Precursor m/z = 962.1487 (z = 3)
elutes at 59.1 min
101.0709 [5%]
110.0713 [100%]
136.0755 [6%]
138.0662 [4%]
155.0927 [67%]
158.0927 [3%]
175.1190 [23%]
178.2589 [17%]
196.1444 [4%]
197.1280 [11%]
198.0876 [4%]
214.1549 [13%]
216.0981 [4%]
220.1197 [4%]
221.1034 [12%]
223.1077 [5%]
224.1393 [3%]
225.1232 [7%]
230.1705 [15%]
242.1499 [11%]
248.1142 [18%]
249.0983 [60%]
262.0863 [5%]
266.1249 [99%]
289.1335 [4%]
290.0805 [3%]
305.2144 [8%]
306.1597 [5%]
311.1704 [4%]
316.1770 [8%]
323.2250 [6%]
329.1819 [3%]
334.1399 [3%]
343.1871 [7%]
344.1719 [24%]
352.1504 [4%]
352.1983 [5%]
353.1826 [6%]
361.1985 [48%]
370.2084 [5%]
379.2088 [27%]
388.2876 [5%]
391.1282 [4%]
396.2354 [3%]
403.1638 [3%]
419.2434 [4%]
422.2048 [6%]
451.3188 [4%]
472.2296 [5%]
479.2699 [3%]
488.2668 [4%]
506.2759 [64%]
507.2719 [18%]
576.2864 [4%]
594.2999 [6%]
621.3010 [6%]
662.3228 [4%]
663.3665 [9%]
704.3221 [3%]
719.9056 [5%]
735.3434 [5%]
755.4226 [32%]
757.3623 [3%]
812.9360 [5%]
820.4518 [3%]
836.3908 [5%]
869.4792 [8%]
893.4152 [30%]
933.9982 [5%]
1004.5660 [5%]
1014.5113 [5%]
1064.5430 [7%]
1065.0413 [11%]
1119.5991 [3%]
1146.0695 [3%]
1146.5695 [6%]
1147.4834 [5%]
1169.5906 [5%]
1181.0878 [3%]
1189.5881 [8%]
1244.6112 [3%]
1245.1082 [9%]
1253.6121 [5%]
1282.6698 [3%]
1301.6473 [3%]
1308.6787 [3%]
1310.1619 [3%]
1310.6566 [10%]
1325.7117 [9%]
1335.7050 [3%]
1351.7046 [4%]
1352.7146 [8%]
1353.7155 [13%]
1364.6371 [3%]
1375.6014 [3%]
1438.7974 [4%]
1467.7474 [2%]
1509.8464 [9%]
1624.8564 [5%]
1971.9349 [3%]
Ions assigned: y(1) 175.12, y(2) 306.16, y(3) 419.24, y(4) 506.28, y(5) 621.30, y(6) 735.34, y(7) 836.39, y(8) 893.42, y(9) 1325.71, y(9)^2 663.37, y(10) 1438.80, y(10)^2 719.91, y(11) 1509.85, y(11)^2 755.42, y(12) 1624.86, y(12)^2 812.94, y(13)^2 869.48, y(14)^2 934.00, y(16)^2 1064.54, y(17)^2 1146.07, y(18)^2 1189.59, y(19)^2 1253.61, y(20)^2 1310.16, b(2) 266.12, b(3) 379.21, b(4) 507.27, b(5) 594.30, b(6) 757.36, b(9) 1147.48, b(11) 1375.60, y(1)-17 158.09, y(2)-17 289.13, y(4)-18 488.27, y(9)-17 1308.68, y(19)-18^2 1244.61, y(19)-17^2 1245.11, y(20)-17^2 1301.65, b(2)-18 248.11, b(2)-17 249.10, b(3)-18 361.20, b(5)-18 576.29, b(18)-18^2 1181.09, a(4) 479.27, int QS-18 198.09, int QI-28 214.15, int QS 216.10, int QI 242.15, int TC[+57.0215] 262.09, int C[+57.0215]E 290.08, int IQS-18 311.17, int IQS 329.18, int SYT-18 334.14, int SYT 352.15, int QIQ 370.21, int TC[+57.0215]E 391.13, int C[+57.0215]EI 403.16, Q immonium 101.07, H immonium 110.07, Y immonium 136.08, intact tag 305.21, y(16)^2 13C 1065.04, y(17)^2 13C 1146.57
Top candidate: HQIQSYTC[+57.0215]EIDALK[+304.2071]GTNDSLMR - 0.99
Precursor error: +2.2 ppm
Explained intensity: 72%
Protein: Desmin (Des, P31001)
Position in protein: 325-346
Species: Mus musculus
Precursor neutral mass: 2883.424 Da

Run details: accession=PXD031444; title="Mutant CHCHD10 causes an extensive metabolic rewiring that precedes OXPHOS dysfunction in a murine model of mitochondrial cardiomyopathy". The specimen is from Mus musculus. Conditions of this sample: material: heart. Proteins were proteolysed with trypsin. Acquisition: HCD on Orbitrap Fusion Lumos.